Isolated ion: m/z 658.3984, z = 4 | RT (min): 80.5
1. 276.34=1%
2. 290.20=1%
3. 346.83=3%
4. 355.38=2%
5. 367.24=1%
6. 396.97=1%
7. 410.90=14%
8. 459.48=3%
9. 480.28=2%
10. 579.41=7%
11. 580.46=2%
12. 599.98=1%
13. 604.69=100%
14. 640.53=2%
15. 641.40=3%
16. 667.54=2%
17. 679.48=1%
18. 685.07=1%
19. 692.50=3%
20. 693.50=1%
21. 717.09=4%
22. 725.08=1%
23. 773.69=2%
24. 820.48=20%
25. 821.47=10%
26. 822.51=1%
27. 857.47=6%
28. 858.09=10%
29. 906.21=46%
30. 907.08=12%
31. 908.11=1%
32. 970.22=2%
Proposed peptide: (tmt)-HIVLQPPAIVTQVMEVNK(tmt)R
Reliability: secure
Calculated monoisotopic mass: 2629.5507 Da | Protein's organism: Mus musculus | Observed mass: 2629.564 Da | Stretches of unproven order: H1-V3, P7-I9, T11-R19
Matched peaks:
346.83	b4^2+
410.90	b5^2+
459.48	b6^2+
579.41	b3
580.46	b3 iso1
604.69	y14^3+
667.54	y9^2+
692.50	b4
693.50	b4 iso1
717.09	y10^2+
820.48	b5
821.47	b5 iso1
906.21	y14^2+

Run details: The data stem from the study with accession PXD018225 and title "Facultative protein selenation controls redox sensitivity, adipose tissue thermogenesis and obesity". Sample species: Mus musculus. The sample was digested using trypsin. Mass spectrometer LTQ Orbitrap Velos, fragmentation CID. MS2 resolution: low (0.5 m/z tolerance).